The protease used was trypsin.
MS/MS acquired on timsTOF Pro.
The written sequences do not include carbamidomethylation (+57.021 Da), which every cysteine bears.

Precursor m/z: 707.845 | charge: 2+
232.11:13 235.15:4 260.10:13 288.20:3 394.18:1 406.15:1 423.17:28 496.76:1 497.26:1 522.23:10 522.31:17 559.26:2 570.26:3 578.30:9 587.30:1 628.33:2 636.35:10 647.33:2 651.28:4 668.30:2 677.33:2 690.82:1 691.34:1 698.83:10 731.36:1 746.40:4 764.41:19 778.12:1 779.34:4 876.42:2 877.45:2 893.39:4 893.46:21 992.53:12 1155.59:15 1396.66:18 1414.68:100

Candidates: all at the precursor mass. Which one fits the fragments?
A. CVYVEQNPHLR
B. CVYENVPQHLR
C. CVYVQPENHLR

Answer: A (CVYVEQNPHLR).

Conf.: 99%
Fragment matches: 1414.68 is parent; 423.17 is b3; 893.46 is y7; 764.41 is y6; 522.31 is y4; 1155.59 is y9; 232.11 is a2; 260.10 is b2; 992.53 is y8; 698.83 is parent-18(2+); 636.35 is y5; 522.23 is b4; 578.30 is y9(2+); 893.39 is b7; 779.34 is b6; 651.28 is b5; 288.20 is y2; 876.42 is y7-17; 497.26 is y8(2+) isotope; 496.76 is y8(2+)